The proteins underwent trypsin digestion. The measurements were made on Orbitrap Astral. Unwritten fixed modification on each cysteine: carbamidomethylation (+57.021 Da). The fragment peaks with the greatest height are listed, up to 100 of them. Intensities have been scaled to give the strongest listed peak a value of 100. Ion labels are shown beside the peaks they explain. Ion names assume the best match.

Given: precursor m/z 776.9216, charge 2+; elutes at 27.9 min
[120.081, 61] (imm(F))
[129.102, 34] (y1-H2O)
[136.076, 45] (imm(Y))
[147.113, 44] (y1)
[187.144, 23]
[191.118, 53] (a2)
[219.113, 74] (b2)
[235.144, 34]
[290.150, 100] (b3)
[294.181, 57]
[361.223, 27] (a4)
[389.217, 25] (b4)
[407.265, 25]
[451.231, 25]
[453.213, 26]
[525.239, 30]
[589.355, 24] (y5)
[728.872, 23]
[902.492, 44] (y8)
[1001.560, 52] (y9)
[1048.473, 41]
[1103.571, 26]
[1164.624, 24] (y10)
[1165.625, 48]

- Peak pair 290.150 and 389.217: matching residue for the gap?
  The two peaks differ by 99.067; this matches valine (V), residue mass 99.068.

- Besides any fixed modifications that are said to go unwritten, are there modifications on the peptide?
  None to report.

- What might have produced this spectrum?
  AFAVYVGQQLDITK
P(correct): 99%